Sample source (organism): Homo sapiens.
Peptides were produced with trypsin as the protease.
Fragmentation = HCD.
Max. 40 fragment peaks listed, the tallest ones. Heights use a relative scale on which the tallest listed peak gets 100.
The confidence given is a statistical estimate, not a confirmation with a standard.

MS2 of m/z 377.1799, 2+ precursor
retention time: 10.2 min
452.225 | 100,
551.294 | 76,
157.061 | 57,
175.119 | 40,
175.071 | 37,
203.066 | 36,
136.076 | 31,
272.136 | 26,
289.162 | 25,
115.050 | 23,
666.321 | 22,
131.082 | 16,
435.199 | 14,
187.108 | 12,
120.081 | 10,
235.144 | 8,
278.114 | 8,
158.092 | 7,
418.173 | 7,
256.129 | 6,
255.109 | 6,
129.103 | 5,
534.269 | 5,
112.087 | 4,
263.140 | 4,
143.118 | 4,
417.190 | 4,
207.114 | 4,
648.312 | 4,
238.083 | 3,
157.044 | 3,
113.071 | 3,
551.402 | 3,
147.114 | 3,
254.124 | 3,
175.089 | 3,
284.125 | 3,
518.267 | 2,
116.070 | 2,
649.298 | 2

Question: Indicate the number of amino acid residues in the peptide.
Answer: Residues: 7.

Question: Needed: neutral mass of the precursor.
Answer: 752.345 Da = 2 × (m/z − 1.00728).

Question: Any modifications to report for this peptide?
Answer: Negative.

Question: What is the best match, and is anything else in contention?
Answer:
* SDVGYGR (0.85)
* SDVYGGR (0.05)

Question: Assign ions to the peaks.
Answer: {"452.23": "y4", "551.29": "y5", "175.12": "y1", "175.07": "a2", "203.07": "b2", "136.08": "Y immonium", "666.32": "y6", "435.20": "y4-NH3", "278.11": "internal-GYG", "158.09": "y1-NH3", "534.27": "y5-NH3", "112.09": "R-NH3 immonium", "648.31": "y6-H2O", "284.13": "b3-H2O", "649.30": "y6-NH3"}